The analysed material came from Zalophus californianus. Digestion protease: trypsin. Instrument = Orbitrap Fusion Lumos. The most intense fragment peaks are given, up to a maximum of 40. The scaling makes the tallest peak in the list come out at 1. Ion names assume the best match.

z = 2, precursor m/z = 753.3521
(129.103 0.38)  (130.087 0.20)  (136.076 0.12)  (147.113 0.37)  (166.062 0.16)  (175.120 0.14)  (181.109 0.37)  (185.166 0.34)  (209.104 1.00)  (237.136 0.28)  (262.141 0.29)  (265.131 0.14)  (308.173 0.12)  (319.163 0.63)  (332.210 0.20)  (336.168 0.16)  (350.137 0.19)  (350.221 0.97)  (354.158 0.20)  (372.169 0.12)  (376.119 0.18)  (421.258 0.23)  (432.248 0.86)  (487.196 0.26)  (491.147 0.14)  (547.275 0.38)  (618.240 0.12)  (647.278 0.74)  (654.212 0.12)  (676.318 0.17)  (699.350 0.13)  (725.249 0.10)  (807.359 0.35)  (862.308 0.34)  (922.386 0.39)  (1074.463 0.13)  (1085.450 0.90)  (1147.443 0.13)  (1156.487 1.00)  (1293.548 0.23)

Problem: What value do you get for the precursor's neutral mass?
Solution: 1504.690 Da, calculated as (m/z − 1.00728) × 2.

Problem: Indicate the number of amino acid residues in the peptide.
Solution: The peptide is 13 residues long.

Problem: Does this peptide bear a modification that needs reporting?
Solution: No, none.

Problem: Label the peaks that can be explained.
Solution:
129.103	y1-H2O
130.087	y1-NH3
136.076	immonium Y
147.113	y1
181.109	HA-CO internal
185.166	a2
209.104	HA internal
237.136	VH internal
262.141	y2
308.173	VHA internal
319.163	y3
332.210	b3-H2O
350.137	AYD internal
350.221	b3
372.169	HAY internal
376.119	DME internal
421.258	b4
432.248	y4
487.196	HAYD internal
491.147	DMED internal
547.275	y5
647.278	y11++
676.318	y6
699.350	b6
807.359	y7
922.386	y8
1074.463	b9
1085.450	y9
1156.487	y10
1293.548	y11

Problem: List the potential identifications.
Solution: IVHAYDMEDLGDK
Match confidence: 99%

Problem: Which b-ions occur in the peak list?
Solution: b3, b4, b6 and b9.

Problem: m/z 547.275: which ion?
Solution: m/z 547.275: y5, the last 5 residues (DLGDK), charge 1+.